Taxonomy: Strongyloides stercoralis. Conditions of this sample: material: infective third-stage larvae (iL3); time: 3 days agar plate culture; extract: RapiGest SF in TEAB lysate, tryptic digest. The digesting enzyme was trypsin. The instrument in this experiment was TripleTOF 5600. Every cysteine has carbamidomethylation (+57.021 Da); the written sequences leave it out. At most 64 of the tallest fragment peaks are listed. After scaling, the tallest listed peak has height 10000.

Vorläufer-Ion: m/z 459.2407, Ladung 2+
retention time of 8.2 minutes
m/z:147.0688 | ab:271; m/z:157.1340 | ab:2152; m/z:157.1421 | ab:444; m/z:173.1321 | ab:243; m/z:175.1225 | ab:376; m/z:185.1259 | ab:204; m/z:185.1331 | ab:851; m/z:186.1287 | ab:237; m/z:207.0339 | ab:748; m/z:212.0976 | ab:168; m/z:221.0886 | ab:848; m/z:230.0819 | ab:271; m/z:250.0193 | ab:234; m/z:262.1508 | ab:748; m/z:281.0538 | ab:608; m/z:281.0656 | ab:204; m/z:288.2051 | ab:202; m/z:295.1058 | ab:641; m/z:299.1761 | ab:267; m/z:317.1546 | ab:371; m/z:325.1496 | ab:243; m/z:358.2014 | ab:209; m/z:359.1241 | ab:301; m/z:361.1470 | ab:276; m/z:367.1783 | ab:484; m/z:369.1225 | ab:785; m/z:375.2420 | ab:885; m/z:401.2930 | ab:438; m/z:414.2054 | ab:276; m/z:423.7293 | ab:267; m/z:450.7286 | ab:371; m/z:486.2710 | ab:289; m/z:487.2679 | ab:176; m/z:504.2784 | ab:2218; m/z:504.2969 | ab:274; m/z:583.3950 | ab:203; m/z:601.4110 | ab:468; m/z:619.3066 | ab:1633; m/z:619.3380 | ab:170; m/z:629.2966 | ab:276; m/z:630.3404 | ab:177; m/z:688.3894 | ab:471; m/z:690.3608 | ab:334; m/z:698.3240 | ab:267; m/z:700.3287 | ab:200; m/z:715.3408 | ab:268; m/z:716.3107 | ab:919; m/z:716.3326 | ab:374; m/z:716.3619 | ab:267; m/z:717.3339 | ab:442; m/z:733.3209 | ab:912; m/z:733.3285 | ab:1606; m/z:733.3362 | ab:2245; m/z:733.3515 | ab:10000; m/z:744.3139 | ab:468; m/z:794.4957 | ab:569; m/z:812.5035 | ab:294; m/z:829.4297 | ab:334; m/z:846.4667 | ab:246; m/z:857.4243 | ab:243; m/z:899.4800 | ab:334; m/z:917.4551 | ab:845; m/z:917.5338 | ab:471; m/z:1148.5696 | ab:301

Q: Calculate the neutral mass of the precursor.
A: The neutral mass is 916.467 Da, from (m/z − 1.00728) × 2.

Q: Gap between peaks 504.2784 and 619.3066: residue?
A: The residue mass of aspartate (D) is 115.0269, which matches the gap of 115.0282.

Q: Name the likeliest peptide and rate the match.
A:
1) ALNDELSR: 0.99

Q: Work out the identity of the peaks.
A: 733.35 = y6, 504.28 = y4, 157.13 = a2, 619.31 = y5, 716.31 = y6-NH3, 375.24 = y3, 262.15 = y2, 367.18 = y6++, 450.73 = p-NH3++, 486.27 = y4-H2O, 414.21 = b4, 715.34 = y6-H2O, 299.18 = b3, 358.20 = y3-NH3, 185.13 = b2

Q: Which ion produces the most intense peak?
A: Peak m/z 733.3515 -> y6: the last 6 residues (NDELSR), charge 1+.

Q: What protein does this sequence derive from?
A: Triosephosphate isomerase (A0AAF5CZL2), residues 324 to 331; it is shared, with other genes numbering 2.

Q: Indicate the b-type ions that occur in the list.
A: b2, b3 and b4.